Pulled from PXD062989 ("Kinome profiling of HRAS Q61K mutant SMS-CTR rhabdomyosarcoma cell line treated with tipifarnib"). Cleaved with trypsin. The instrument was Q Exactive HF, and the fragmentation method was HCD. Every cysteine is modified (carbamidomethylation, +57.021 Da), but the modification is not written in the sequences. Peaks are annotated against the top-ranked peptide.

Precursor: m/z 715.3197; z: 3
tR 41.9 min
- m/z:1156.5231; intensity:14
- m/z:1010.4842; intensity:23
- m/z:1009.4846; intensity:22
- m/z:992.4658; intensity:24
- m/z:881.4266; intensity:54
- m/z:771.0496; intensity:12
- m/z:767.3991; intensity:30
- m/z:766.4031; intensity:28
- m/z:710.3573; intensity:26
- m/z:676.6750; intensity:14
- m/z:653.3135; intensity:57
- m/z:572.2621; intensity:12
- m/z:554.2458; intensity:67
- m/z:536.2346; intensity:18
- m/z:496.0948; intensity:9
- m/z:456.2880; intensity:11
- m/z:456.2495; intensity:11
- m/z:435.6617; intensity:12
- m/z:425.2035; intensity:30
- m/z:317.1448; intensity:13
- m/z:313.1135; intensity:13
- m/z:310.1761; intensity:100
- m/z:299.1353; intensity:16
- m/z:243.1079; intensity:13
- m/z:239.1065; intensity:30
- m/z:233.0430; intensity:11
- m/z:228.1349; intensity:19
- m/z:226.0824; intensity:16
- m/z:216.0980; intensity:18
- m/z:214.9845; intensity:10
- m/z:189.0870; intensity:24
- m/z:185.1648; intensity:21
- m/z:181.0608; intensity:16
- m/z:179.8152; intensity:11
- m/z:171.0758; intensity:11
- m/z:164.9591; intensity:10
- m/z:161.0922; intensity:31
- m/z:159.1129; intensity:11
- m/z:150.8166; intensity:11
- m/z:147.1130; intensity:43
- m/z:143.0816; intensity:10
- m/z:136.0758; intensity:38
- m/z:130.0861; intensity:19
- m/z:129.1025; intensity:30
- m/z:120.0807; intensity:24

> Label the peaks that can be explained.
y(2) (310.1761), y(4) (554.2458), y(5) (653.3135), y(7) (881.4266), y(1) (147.1130), immonium Y (136.0758), a(2) (161.0922), y(3) (425.2035), y(1)-18 (129.1025), y(6) (766.4031), b(2) (189.0870), y(8)-17 (992.4658), y(8) 13C (1010.4842), y(8) (1009.4846), LN internal (228.1349), y(1)-17 (130.0861), y(4)-18 (536.2346), SQ internal (216.0980), b(3)-18 (299.1353), y(9) (1156.5231), QN internal (243.1079), b(3) (317.1448), b(2)-18 (171.0758)

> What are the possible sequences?
1. TSQNSELNNM[Oxidation]QDLVEDYK | 0.99

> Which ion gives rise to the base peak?
m/z 310.1761 is y(2): the last 2 residues (YK), charge 1+.

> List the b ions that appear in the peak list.
b2 and b3.